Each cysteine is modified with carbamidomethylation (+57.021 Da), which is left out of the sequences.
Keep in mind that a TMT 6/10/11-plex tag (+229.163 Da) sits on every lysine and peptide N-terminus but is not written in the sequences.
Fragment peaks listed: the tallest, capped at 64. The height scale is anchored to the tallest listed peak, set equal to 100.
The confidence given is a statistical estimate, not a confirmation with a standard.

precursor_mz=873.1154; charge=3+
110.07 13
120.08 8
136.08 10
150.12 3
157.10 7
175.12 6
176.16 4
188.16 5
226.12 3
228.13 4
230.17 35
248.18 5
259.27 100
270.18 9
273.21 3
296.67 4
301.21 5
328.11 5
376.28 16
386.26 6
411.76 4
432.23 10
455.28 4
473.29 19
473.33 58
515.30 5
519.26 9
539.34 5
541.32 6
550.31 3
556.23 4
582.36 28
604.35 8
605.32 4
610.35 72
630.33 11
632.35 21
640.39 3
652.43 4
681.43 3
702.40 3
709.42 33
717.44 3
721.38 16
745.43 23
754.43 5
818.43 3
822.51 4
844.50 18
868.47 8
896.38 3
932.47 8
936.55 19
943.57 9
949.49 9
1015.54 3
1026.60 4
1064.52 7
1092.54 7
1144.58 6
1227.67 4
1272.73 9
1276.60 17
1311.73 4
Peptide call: GVSHVINYELPDDLDFYVHR
Reliability: very high
Lower-ranked matches: nothing close
Modifications: only the fixed ones; Elemental formula: C117[13C]4H178N29[15N]O35; Calculated monoisotopic mass: 2616.3175 Da; Explained intensity: 45%; Backbone bonds with an ion: 12 of 19; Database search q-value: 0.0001; Source protein: DEAD-box ATP-dependent RNA helicase CshB (cshB, P54475); Taxon: Bacillus subtilis; Stretches of unproven order: G1-V2, E9-L10, P11-D12, L14-D15, F16-H19
Identified fragments:
110.07 13 immonium H
120.08 8 immonium F
136.08 10 immonium Y
150.12 3 unknown
157.10 7 unknown
175.12 6 y1
176.16 4 unknown
188.16 5 unknown
226.12 3 unknown
228.13 4 unknown
230.17 35 whole tag
248.18 5 unknown
259.27 100 unknown
270.18 9 unknown
273.21 3 unknown
296.67 4 b4-H2O(2+)
301.21 5 unknown
328.11 5 internal-PDD
376.28 16 unknown
386.26 6 b2
411.76 4 b6(2+)
432.23 10 unknown
455.28 4 b3-H2O
473.29 19 b3
473.33 58 unknown
515.30 5 unknown
519.26 9 unknown
539.34 5 unknown
541.32 6 unknown
550.31 3 b8(2+)
556.23 4 internal-PDDLD
582.36 28 a4
604.35 8 unknown
605.32 4 unknown
610.35 72 b4
630.33 11 unknown
632.35 21 unknown
640.39 3 unknown
652.43 4 unknown
681.43 3 a5
702.40 3 unknown
709.42 33 b5
717.44 3 unknown
721.38 16 y5
745.43 23 unknown
754.43 5 unknown
818.43 3 unknown
822.51 4 b6
844.50 18 unknown
868.47 8 unknown
896.38 3 unknown
932.47 8 y7-NH3
936.55 19 b7
943.57 9 unknown
949.49 9 y7
1015.54 3 unknown
1026.60 4 unknown
1064.52 7 y8
1092.54 7 unknown
1144.58 6 b18-H2O(2+)
1227.67 4 unknown
1272.73 9 unknown
1276.60 17 y10
1311.73 4 unknown

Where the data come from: Species sampled: Bacillus subtilis PY79. Recorded for this sample: strain: PY79; material: mature spores; extract: high pH reversed-phase peptide fraction; fraction: 4. enzyme=trypsin. Tandem mass spectra were obtained on Orbitrap Fusion.